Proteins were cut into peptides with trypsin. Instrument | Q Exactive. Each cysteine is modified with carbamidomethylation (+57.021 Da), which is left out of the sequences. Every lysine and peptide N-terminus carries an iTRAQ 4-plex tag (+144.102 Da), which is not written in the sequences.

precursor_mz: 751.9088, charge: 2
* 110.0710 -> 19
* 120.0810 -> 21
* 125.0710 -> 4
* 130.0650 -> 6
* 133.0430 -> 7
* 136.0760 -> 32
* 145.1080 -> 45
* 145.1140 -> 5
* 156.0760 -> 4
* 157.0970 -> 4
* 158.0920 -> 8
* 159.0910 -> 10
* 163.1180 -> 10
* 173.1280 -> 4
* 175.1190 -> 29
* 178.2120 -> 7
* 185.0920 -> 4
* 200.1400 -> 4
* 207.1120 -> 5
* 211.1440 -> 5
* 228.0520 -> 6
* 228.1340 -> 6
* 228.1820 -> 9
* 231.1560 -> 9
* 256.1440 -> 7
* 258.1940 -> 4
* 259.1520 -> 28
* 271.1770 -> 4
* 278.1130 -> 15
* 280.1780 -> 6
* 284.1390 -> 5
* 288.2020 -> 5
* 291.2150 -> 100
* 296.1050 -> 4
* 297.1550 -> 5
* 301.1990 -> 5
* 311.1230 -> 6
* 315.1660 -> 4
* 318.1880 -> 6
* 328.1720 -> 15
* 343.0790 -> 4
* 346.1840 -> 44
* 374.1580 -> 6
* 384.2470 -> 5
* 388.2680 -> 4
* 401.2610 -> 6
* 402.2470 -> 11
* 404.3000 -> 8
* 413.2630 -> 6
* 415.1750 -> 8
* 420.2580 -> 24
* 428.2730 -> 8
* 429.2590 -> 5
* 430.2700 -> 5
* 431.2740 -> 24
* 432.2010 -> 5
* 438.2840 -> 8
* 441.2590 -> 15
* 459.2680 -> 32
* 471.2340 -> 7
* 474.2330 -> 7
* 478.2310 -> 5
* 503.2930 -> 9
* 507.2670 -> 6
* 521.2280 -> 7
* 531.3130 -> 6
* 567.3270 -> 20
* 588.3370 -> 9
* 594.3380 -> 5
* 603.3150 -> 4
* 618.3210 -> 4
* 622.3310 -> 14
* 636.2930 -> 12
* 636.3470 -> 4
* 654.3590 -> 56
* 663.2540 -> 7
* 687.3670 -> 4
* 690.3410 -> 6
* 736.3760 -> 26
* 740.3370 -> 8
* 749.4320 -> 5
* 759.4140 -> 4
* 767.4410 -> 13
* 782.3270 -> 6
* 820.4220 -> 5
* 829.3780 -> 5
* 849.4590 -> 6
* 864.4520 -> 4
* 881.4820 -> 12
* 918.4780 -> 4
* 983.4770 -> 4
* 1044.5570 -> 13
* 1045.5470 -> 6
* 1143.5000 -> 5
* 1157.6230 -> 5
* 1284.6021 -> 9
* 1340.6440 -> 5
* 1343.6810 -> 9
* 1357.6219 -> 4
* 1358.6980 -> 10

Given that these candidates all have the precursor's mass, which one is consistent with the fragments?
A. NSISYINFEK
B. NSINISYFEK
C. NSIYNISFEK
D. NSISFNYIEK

C

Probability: 0.99
Annotated peaks:
y_1: 291.2150
y_2: 420.2580
y_3: 567.3270
y_4: 654.3590
y_5: 767.4410
y_6: 881.4820
y_7: 1044.5570
y_8: 1157.6230
b_1: 259.1520
b_2: 346.1840
b_3: 459.2680
b_4: 622.3310
b_5: 736.3760
b_6: 849.4590
y_2-18: 402.2470
y_4-18: 636.3470
y_5-18: 749.4320
y_6-17: 864.4520
b_2-18: 328.1720
b_3-18: 441.2590
b_7-18: 918.4780
a_1: 231.1560
a_2: 318.1880
a_3: 431.2740
a_4: 594.3380
int NI-28: 200.1400
int NI: 228.1340
int YN: 278.1130
int NIS-18: 297.1550
int NIS: 315.1660
int SIYN: 478.2310
imm. F: 120.0810
imm. Y: 136.0760
tag ion: 145.1080